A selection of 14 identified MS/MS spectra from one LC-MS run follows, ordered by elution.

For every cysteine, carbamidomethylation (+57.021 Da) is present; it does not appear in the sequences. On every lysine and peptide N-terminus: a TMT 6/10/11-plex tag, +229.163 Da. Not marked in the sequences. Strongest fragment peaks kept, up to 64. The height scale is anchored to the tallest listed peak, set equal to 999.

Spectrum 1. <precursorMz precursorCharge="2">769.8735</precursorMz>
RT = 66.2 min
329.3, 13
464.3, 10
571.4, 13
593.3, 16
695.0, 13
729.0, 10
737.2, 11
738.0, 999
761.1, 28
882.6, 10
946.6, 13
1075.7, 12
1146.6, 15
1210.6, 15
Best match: VLEM(ox)VEECER
Certainty: strong
Formula: C60[13C]4H108N15[15N]O23S2
Calculated mass: 1537.7319 Da
Precursor error: +0.3 ppm
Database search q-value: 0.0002
Fragment ions:
| m/z | ion |
|---|---|
| 464.3 | y3 |
| 593.3 | y4 |
| 761.1 | p-H2O(2+) |
| 946.6 | b6 |
| 1075.7 | b7 |

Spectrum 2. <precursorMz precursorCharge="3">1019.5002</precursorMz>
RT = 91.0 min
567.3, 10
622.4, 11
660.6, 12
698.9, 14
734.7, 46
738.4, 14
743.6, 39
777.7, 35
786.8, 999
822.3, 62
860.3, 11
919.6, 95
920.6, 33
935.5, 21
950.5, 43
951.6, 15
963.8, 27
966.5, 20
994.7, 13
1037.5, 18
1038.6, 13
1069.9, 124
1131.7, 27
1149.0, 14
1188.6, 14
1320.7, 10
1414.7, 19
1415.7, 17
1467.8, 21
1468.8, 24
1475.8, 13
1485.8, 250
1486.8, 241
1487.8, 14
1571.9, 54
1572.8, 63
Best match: SAASNTGTPDGPEAPPGPDASPDASFGK
Certainty: strong
Formula: C125[13C]8H204N32[15N]2O48
Calculated mass: 3055.4776 Da
Precursor error: +0.4 ppm
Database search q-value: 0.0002
Fragment ions:
| m/z | ion |
|---|---|
| 734.7 | b14-H2O(2+) |
| 786.8 | y14(2+) |
| 822.3 | y15(2+) |
| 919.6 | b8 |
| 920.6 | b8 13C |
| 950.5 | y7 |
| 951.6 | y7 13C |
| 963.8 | y18(2+) |
| 1069.9 | y20(2+) |
| 1131.7 | b10 |
| 1188.6 | b11 |
| 1414.7 | b13 |
| 1415.7 | b13 13C |
| 1467.8 | b14-H2O |
| 1468.8 | b14-NH3 |
| 1485.8 | b14 |
| 1486.8 | b14 13C |
| 1571.9 | y14 |
| 1572.8 | y14 13C |

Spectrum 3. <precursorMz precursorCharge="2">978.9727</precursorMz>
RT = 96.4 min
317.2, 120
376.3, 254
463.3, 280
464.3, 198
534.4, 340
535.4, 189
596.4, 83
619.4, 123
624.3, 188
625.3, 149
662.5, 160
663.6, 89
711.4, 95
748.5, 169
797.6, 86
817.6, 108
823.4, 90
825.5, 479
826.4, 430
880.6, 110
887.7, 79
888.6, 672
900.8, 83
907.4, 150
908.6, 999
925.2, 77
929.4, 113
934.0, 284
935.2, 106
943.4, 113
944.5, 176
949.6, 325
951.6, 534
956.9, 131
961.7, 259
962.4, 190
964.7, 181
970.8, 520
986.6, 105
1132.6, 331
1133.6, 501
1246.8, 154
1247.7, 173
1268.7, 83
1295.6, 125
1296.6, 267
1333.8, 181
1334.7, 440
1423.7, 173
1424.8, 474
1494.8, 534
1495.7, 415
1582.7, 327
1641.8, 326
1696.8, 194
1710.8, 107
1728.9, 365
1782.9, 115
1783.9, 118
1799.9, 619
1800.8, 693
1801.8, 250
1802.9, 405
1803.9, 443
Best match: SFCSNFCYQASK
Certainty: very strong
Formula: C80[13C]8H131N19[15N]2O25S2
Calculated mass: 1955.9275 Da
Precursor error: +1.7 ppm
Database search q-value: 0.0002
Fragment ions:
| m/z | ion |
|---|---|
| 317.2 | b1 |
| 376.3 | y1 |
| 463.3 | y2 |
| 464.3 | b2 |
| 534.4 | y3 |
| 596.4 | a3 |
| 624.3 | b3 |
| 662.5 | y4 |
| 663.6 | y4 13C |
| 711.4 | b4 |
| 825.5 | y5 |
| 970.8 | p-NH3(2+) |
| 1132.6 | y7 |
| 1246.8 | y8 |
| 1295.6 | b8 |
| 1333.8 | y9 |
| 1423.7 | b9 |
| 1494.8 | b10 |
| 1495.7 | b10 13C |

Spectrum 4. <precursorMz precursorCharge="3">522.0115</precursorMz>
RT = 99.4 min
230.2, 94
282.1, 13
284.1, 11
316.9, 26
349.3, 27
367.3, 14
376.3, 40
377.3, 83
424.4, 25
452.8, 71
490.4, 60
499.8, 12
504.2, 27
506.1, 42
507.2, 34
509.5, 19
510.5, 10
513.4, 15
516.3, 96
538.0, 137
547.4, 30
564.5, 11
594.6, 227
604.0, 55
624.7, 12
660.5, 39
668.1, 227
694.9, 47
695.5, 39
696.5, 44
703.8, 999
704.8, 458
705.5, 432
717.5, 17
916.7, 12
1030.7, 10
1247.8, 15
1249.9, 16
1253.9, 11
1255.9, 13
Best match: FLGIGNKK
Certainty: strong
Formula: C65[13C]12H129N14[15N]3O16
Calculated mass: 1563.0117 Da
Precursor error: +0.6 ppm
Fragment ions:
| m/z | ion |
|---|---|
| 349.3 | a1 |
| 376.3 | y1 |
| 377.3 | b1 |
| 424.4 | y3(2+) |
| 452.8 | y4(2+) |
| 490.4 | b2 |
| 516.3 | p-H2O(3+) |
| 538.0 | y6(2+) |
| 547.4 | b3 |
| 594.6 | y7(2+) |
| 660.5 | b4 |
| 717.5 | b5 |

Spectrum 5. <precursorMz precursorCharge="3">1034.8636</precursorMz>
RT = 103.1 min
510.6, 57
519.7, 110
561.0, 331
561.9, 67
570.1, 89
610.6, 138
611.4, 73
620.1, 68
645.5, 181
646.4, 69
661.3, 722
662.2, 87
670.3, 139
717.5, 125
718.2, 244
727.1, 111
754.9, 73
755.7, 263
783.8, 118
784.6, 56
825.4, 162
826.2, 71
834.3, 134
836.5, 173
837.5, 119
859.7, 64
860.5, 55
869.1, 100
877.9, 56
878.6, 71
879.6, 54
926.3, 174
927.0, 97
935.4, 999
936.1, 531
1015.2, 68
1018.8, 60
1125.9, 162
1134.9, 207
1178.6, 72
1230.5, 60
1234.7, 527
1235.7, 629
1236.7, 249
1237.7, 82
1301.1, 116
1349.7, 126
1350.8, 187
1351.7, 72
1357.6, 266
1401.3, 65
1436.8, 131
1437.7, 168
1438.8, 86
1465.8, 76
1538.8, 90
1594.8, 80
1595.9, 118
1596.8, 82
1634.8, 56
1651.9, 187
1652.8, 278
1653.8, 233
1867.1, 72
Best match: SQSLPHSATVTLGGTSDPSTLSSSALSER
Certainty: very strong
Formula: C126[13C]4H217N36[15N]O50
Calculated mass: 3101.5680 Da
Precursor error: +0.3 ppm
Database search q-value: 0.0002
Fragment ions:
| m/z | ion |
|---|---|
| 519.7 | b8(2+) |
| 561.0 | b9-H2O(2+) |
| 570.1 | b9(2+) |
| 645.5 | b4 |
| 646.4 | b4 13C |
| 754.9 | b13(2+) |
| 783.8 | b14(2+) |
| 834.3 | b15(2+) |
| 836.5 | y8 |
| 837.5 | y8 13C |
| 877.9 | b16(2+) |
| 879.6 | b6 |
| 926.3 | b17-H2O(2+) |
| 935.4 | b17(2+) |
| 1234.7 | y12 |
| 1349.7 | y13 |
| 1436.8 | y14 |
| 1594.8 | y16 |
| 1634.8 | y17-NH3 |
| 1651.9 | y17 |

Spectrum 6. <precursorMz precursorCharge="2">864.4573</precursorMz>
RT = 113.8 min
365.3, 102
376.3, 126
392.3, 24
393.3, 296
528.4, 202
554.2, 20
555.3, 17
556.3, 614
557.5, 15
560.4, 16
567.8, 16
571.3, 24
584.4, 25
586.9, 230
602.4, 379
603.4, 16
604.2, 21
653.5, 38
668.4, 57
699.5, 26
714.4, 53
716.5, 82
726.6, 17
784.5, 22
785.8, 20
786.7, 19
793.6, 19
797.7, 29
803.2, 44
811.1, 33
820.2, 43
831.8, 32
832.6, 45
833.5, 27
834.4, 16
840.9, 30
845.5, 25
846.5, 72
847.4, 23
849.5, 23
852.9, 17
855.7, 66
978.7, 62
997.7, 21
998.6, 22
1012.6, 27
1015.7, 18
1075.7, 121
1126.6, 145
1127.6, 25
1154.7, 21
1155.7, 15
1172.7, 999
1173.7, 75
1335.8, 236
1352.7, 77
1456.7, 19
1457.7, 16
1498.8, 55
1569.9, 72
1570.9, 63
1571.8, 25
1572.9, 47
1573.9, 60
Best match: YYPPDFNPEK
Certainty: very strong
Formula: C77[13C]8H120N14[15N]2O22
Calculated mass: 1726.8972 Da
Precursor error: +1.6 ppm
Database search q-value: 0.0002
Fragment ions:
| m/z | ion |
|---|---|
| 365.3 | a1 |
| 376.3 | y1 |
| 393.3 | b1 |
| 528.4 | a2 |
| 556.3 | b2 |
| 557.5 | b2 13C |
| 584.4 | y3-H2O |
| 586.9 | y8(2+) |
| 602.4 | y3 |
| 603.4 | y3 13C |
| 653.5 | b3 |
| 668.4 | y9(2+) |
| 699.5 | y4-NH3 |
| 716.5 | y4 |
| 845.5 | y5-H2O |
| 846.5 | y5-NH3 |
| 855.7 | p-H2O(2+) |
| 978.7 | y6 |
| 1012.6 | b6 |
| 1075.7 | y7 |
| 1126.6 | b7 |
| 1127.6 | b7 13C |
| 1154.7 | y8-H2O |
| 1172.7 | y8 |
| 1173.7 | y8 13C |
| 1335.8 | y9 |
| 1352.7 | b9 |

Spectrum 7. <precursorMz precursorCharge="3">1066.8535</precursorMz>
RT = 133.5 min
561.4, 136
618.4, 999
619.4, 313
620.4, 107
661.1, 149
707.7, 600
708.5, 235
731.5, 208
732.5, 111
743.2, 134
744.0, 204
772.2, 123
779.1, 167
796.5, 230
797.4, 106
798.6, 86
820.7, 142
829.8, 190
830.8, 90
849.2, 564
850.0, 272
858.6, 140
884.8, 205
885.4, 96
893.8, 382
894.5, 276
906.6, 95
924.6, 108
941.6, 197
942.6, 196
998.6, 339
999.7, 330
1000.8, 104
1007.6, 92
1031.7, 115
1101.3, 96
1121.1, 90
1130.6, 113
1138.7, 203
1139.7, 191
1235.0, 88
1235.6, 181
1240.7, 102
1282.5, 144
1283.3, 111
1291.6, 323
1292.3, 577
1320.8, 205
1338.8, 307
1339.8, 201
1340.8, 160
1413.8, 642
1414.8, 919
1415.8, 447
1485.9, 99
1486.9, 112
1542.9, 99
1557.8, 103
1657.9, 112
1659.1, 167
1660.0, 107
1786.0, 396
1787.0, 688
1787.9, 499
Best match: QTSATSTTMTVM(ox)ATGAPCSAGPLLGPSMAR
Certainty: strong
Formula: C128[13C]4H225N36[15N]O46S4
Calculated mass: 3197.5392 Da
Precursor error: -0.2 ppm
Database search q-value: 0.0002
Fragment ions:
| m/z | ion |
|---|---|
| 561.4 | y5 |
| 618.4 | y6 |
| 619.4 | y6 13C |
| 707.7 | y14(2+) |
| 731.5 | y7 |
| 732.5 | y7 13C |
| 743.2 | y15(2+) |
| 779.1 | b13(2+) |
| 849.2 | b15-H2O(2+) |
| 893.8 | b16(2+) |
| 906.6 | b7 |
| 924.6 | y9-NH3 |
| 941.6 | y9 |
| 998.6 | y10 |
| 1007.6 | b8 |
| 1101.3 | b20(2+) |
| 1138.7 | b9 or y12-H2O |
| 1235.0 | b23(2+) |
| 1291.6 | y26(2+) or b24(2+) |
| 1320.8 | b11-H2O |
| 1338.8 | b11 |
| 1339.8 | b11 13C |
| 1413.8 | y14 |
| 1485.9 | b12 |
| 1486.9 | b12 13C |
| 1657.9 | b14 |
| 1786.0 | b16 |

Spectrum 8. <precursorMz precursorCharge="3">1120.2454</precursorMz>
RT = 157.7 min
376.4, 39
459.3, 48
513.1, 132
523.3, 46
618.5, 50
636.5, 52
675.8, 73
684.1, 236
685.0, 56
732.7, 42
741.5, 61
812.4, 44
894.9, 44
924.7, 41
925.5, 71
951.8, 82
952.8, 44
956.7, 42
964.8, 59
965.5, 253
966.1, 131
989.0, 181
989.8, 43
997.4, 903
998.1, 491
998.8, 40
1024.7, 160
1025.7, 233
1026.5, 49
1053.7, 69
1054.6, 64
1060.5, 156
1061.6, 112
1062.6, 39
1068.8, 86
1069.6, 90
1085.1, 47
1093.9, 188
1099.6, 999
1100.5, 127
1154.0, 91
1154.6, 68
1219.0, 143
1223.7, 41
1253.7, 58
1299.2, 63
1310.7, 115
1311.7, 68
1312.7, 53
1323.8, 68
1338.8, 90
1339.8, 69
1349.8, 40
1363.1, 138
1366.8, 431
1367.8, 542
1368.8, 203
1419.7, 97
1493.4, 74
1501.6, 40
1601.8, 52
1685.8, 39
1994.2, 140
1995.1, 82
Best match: ERPEAPDQTLPPLNNFSVAECQLM(ox)K
Certainty: very strong
Formula: C140[13C]8H238N36[15N]2O46S2
Calculated mass: 3357.7103 Da
Precursor error: +1.2 ppm
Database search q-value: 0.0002
Fragment ions:
| m/z | ion |
|---|---|
| 376.4 | y1 |
| 513.1 | b7(2+) |
| 523.3 | y2 |
| 636.5 | y3 |
| 684.1 | b10(2+) |
| 732.7 | b11(2+) |
| 741.5 | b4 |
| 812.4 | b5 |
| 894.9 | b14(2+) |
| 924.7 | y5 |
| 951.8 | b15(2+) |
| 997.4 | y15(2+) |
| 1024.7 | b7 |
| 1068.8 | b17(2+) |
| 1154.0 | b19(2+) |
| 1223.7 | y8 |
| 1253.7 | b9 |
| 1310.7 | y9 |
| 1311.7 | y9 13C |
| 1338.8 | a10 |
| 1349.8 | b10-NH3 |
| 1366.8 | b10 |
| 1685.8 | y12 |

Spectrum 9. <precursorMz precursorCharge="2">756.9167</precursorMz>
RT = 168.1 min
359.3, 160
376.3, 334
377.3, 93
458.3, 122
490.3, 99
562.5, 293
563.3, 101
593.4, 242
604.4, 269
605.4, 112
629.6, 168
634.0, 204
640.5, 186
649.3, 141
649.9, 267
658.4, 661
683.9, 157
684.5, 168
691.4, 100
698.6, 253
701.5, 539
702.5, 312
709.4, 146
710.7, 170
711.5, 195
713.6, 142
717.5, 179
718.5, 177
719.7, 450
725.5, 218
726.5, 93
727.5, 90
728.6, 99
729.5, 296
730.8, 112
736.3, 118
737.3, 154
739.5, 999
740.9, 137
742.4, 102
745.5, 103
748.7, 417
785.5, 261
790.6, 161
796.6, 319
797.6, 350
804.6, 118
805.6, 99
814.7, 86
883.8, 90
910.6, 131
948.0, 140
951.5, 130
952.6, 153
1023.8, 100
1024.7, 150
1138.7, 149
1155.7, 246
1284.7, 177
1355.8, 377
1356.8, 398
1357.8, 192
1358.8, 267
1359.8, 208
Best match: EMNISFWK
Certainty: strong
Formula: C65[13C]8H111N13[15N]2O17S
Calculated mass: 1511.8212 Da
Precursor error: -1.6 ppm
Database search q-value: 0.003
Fragment ions:
| m/z | ion |
|---|---|
| 359.3 | b1 |
| 376.3 | y1 |
| 377.3 | y1 13C |
| 490.3 | b2 |
| 562.5 | y2 |
| 563.3 | y2 13C |
| 604.4 | b3 |
| 605.4 | b3 13C |
| 709.4 | y3 |
| 717.5 | b4 |
| 796.6 | y4 |
| 804.6 | b5 |
| 951.5 | b6 |
| 1023.8 | y6 |

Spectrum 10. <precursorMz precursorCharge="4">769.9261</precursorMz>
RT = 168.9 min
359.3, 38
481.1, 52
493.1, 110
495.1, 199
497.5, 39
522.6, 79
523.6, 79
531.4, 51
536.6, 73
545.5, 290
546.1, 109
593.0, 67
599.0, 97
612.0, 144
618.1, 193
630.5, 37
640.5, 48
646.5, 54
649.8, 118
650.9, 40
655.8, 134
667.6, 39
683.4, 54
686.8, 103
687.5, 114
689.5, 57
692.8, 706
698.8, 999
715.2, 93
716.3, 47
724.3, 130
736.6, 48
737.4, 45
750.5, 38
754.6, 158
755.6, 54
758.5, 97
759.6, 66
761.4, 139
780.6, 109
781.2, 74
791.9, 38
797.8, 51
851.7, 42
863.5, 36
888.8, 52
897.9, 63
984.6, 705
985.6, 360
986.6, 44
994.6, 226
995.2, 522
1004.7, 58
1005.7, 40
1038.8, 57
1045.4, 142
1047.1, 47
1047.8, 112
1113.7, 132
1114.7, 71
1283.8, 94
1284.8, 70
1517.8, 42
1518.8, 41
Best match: GPILGSPHTPLFLPHGLEPEAGGTLPSR
Certainty: very strong
Formula: C138[13C]4H223N36[15N]O39
Calculated mass: 3075.6708 Da
Precursor error: +1.4 ppm
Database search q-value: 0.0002
Fragment ions:
| m/z | ion |
|---|---|
| 359.3 | y3 |
| 493.1 | y10(2+) |
| 495.1 | b8(2+) |
| 497.5 | b3 |
| 545.5 | b9(2+) |
| 599.0 | b15(3+) |
| 618.1 | b16(3+) |
| 630.5 | y6 |
| 655.8 | b17(3+) |
| 667.6 | b5 |
| 687.5 | y7 |
| 692.8 | b18-H2O(3+) |
| 698.8 | b18(3+) |
| 715.2 | b12-H2O(2+) |
| 724.3 | b12(2+) |
| 736.6 | b6-H2O |
| 750.5 | y15-H2O(2+) |
| 754.6 | b6 |
| 755.6 | b6 13C |
| 758.5 | y8 |
| 780.6 | b13(2+) |
| 851.7 | b7 |
| 888.8 | b15-H2O(2+) |
| 897.9 | b15(2+) |
| 984.6 | y10 |
| 985.6 | y10 13C |
| 994.6 | y19(2+) |
| 1045.4 | y20(2+) |
| 1113.7 | y11 |
| 1114.7 | y11 13C |
| 1283.8 | y13 |
| 1284.8 | y13 13C |
| 1517.8 | y15 |
| 1518.8 | y15 13C |

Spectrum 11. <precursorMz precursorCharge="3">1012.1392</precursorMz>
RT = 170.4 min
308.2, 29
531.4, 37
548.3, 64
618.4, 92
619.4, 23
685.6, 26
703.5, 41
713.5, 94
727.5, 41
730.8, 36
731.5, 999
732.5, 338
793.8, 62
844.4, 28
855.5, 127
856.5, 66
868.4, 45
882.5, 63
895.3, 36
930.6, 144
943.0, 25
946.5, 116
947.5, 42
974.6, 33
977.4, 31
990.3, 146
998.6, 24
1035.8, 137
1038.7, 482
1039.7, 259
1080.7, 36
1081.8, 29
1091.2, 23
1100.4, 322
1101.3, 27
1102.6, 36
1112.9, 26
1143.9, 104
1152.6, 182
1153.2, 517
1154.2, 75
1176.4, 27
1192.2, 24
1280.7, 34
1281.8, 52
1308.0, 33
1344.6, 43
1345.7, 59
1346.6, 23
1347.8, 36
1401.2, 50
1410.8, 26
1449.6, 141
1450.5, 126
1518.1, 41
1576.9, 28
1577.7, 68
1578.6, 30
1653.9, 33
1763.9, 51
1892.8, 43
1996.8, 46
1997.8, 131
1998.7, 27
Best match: VSDSIPPLPPPQQPQAEEDEDDWES
Certainty: strong
Formula: C129[13C]4H197N30[15N]O50
Calculated mass: 3033.3930 Da
Precursor error: +0.9 ppm
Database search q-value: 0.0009
Fragment ions:
| m/z | ion |
|---|---|
| 531.4 | b3 |
| 618.4 | b4 |
| 619.4 | b4 13C |
| 703.5 | a5 |
| 713.5 | b5-H2O |
| 731.5 | b5 |
| 732.5 | b5 13C |
| 895.3 | y7 |
| 1038.7 | b8 |
| 1039.7 | b8 13C |
| 1152.6 | y20(2+) |
| 1449.6 | y12 |
| 1450.5 | y12 13C |
| 1577.7 | y13 |
| 1578.6 | y13 13C |
| 1996.8 | y17 |

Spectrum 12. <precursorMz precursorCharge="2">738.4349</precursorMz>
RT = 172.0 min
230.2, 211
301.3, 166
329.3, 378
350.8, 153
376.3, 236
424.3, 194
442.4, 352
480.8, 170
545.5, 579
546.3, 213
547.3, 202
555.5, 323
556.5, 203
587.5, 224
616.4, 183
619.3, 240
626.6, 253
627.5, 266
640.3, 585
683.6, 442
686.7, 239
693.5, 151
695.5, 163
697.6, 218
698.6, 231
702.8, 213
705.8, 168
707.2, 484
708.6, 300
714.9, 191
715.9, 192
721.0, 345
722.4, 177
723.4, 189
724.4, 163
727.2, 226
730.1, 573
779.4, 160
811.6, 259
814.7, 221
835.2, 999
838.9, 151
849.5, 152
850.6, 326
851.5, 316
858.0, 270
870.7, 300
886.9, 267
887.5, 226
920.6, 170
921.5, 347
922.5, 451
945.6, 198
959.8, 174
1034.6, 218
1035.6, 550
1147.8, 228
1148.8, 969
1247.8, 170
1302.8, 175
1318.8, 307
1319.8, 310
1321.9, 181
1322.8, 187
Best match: VILAACSPFLR
Certainty: very strong
Formula: C65[13C]4H115N16[15N]O16S
Calculated mass: 1474.8533 Da
Precursor error: +1.3 ppm
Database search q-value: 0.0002
Fragment ions:
| m/z | ion |
|---|---|
| 301.3 | a1 |
| 329.3 | b1 |
| 442.4 | b2 |
| 555.5 | b3 |
| 626.6 | b4 |
| 697.6 | b5 |
| 779.4 | y6 |
| 850.6 | y7 |
| 921.5 | y8 |
| 1034.6 | y9 |
| 1147.8 | y10 |

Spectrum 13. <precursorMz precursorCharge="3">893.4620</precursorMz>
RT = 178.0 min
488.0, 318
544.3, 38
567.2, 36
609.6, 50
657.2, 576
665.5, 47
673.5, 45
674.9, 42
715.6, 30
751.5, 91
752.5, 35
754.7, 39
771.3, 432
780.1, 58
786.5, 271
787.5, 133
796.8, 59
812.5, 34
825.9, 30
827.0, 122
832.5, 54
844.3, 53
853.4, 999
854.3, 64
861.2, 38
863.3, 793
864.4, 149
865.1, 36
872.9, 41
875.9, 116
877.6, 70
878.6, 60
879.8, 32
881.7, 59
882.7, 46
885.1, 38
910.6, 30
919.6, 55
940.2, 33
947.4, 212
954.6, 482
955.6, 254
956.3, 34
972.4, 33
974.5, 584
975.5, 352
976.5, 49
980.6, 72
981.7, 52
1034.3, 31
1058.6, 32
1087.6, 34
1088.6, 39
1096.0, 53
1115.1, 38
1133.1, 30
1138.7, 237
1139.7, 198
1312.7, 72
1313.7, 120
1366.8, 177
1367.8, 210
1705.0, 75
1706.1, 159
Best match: AGSVELPAPSPMPQLPPDTLEM(ox)R
Certainty: very strong
Formula: C114[13C]4H193N28[15N]O37S2
Calculated mass: 2677.3658 Da
Precursor error: -0.6 ppm
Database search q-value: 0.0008
Fragment ions:
| m/z | ion |
|---|---|
| 488.0 | y8(2+) |
| 657.2 | y11(2+) |
| 665.5 | y5 |
| 673.5 | b5 |
| 771.3 | y13(2+) |
| 786.5 | b6 |
| 787.5 | b6 13C |
| 853.4 | b15(2+) |
| 863.3 | y15(2+) |
| 877.6 | y7 |
| 947.4 | y17(2+) |
| 954.6 | b8 |
| 955.6 | b8 13C |
| 974.5 | y8 |
| 975.5 | y8 13C |
| 1087.6 | y9 |
| 1138.7 | b10 |
| 1139.7 | b10 13C |
| 1312.7 | y11 |
| 1366.8 | b12 |
| 1705.0 | b15 |

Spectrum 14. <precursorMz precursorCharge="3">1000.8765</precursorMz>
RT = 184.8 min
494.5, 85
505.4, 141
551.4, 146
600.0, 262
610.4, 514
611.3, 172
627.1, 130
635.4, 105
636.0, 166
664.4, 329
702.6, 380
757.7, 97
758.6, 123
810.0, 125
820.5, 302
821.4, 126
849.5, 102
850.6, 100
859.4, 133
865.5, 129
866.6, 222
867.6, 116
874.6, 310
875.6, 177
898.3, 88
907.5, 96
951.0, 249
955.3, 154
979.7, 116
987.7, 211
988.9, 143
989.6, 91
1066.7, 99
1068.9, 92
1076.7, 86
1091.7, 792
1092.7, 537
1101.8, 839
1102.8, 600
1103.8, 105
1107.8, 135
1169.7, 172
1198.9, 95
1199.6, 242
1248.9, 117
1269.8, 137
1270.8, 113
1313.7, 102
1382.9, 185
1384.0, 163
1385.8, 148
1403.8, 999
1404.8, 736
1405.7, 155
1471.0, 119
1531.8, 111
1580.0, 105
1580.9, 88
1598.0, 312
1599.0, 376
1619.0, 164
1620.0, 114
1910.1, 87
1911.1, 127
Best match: SLSFPILNPALSQPSQPSSPLPGSHGR
Certainty: very strong
Formula: C131[13C]4H215N36[15N]O40
Calculated mass: 2999.6032 Da
Precursor error: +1.5 ppm
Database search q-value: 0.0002
Fragment ions:
| m/z | ion |
|---|---|
| 494.5 | b7(2+) |
| 551.4 | b8(2+) |
| 610.4 | y6 |
| 611.3 | y6 13C |
| 635.4 | b10(2+) |
| 664.4 | b4 |
| 702.6 | y14(2+) |
| 757.7 | y15-H2O(2+) |
| 810.0 | y16(2+) |
| 820.5 | y8 |
| 821.4 | y8 13C |
| 866.6 | y17(2+) |
| 874.6 | b6 |
| 875.6 | b6 13C |
| 907.5 | y9 |
| 951.0 | y19(2+) |
| 987.7 | b7 |
| 988.9 | b7 13C |
| 1091.7 | y11 |
| 1092.7 | y11 13C |
| 1101.8 | b8 |
| 1102.8 | b8 13C |
| 1198.9 | b9 |
| 1269.8 | b10 |
| 1270.8 | b10 13C |
| 1382.9 | b11 |
| 1384.0 | b11 13C |
| 1403.8 | y14 |
| 1404.8 | y14 13C |
| 1531.8 | y15 |
| 1580.0 | b13-H2O |
| 1580.9 | b13-H2O 13C |
| 1598.0 | b13 |
| 1599.0 | b13 13C |
| 1619.0 | y16 |
| 1620.0 | y16 13C |
| 1910.1 | b16 |
| 1911.1 | b16 13C |

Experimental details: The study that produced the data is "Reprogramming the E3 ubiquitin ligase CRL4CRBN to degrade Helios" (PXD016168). Biological source: Homo sapiens. Conditions of this sample: run type: fraction series; strain: Jurkat; material: cells; health: T-cell acute lymphoblastic leukemia cell line; time: 4 hours; tmt channels: vehicle (DMSO) x3, ALV1 1 µM, ALV2 1 µM; fraction: 20. The peptides come from proteins digested with trypsin. Instrument used: Orbitrap Fusion Lumos. Fragmentation used: CID. Fragment masses are of low resolution, good to about 0.5 m/z.